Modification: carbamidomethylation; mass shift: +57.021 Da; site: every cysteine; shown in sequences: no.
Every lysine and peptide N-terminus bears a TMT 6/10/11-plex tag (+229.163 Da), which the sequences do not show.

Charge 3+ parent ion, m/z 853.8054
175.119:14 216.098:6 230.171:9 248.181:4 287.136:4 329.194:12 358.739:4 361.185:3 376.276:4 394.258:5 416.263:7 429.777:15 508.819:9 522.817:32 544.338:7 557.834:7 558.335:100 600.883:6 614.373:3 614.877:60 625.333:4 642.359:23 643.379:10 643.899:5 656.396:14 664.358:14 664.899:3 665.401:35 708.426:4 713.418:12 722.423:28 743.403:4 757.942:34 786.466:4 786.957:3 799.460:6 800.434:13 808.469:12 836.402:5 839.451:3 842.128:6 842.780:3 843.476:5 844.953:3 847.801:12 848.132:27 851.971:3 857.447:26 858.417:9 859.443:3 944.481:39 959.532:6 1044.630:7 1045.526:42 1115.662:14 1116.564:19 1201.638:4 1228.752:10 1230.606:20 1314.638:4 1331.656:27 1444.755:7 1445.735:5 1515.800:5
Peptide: KEAAWAITNATSGGTPEQIR - confident
PTMs: only the fixed ones
Formula: C106[13C]8H185N29[15N]2O35
Backbone bonds with an ion: 16 of 19
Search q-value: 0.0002
Organism: Rattus norvegicus
Marked peaks:
y1: 175.119
internal-TN: 216.098
tag ion: 230.171
internal-TNA: 287.136
b2²⁺: 358.739
b3²⁺: 394.258
y3: 416.263
b4²⁺: 429.777
b5²⁺: 522.817
b6²⁺: 558.335
b7²⁺: 614.877
y5-NH3: 625.333
y5: 642.359
b8-H2O²⁺: 656.396
b8²⁺: 665.401
b9-H2O²⁺: 713.418
b9²⁺: 722.423
y6: 743.403
b10²⁺: 757.942
b11-H2O²⁺: 799.460
y7: 800.434
b11²⁺: 808.469
b12-NH3²⁺: 843.476
precursor-H2O³⁺: 847.801
precursor-NH3³⁺: 848.132
y8: 857.447
y9: 944.481
b15²⁺: 959.532
b5: 1044.630
y10: 1045.526
b6: 1115.662
y11: 1116.564
b7: 1228.752
y12: 1230.606
y13-NH3: 1314.638
y13: 1331.656
y14: 1444.755

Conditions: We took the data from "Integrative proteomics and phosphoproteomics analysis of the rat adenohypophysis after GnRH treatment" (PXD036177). The sample is from Rattus norvegicus. Conditions of this sample: material: adenohypophysis; multiplexed conditions: negative control and GnRH (gonadorelin) treated. Protease: trypsin. Data were collected with HCD fragmentation on Q Exactive HF.